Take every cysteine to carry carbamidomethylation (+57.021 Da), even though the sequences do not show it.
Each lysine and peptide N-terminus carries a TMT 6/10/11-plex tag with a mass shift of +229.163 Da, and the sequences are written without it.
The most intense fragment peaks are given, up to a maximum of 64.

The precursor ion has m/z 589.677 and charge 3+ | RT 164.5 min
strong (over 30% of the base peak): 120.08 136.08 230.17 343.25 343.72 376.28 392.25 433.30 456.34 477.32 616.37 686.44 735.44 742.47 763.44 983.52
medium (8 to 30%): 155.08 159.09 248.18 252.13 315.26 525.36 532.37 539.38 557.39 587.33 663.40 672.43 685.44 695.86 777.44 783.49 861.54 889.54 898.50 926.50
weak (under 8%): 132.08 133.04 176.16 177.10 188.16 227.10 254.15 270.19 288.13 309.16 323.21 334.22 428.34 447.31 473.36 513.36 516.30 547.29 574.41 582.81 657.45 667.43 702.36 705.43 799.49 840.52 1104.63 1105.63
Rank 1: LLTQGFTNWTK (0.99)
Mods: only the fixed ones
Explained intensity: 46%
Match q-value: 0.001
Neutral mass: 1766.009 Da
Order taken from the database: none
Identified fragments:
F immonium: 120.08
W immonium: 159.09
intact tag: 230.17
a1: 315.26
b1: 343.25
y1: 376.28
a2: 428.34
b2: 456.34
y2: 477.32
b3-H2O: 539.38
b3: 557.39
a4: 657.45
y3: 663.40
b4-H2O: 667.43
b4: 685.44
b5: 742.47
y4: 777.44
a6: 861.54
b6: 889.54
b8: 1104.63
b8 M+1: 1105.63

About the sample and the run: Organism of origin: Homo sapiens. Sample conditions: material: lung tissue; clinical group: never-smoker lung adenocarcinoma without EGFR or ALK alteration; extract: tryptic peptides, high-pH reversed-phase fraction, global proteome; fraction: 7. Cleavage enzyme: trypsin. These are HCD spectra acquired on Q Exactive.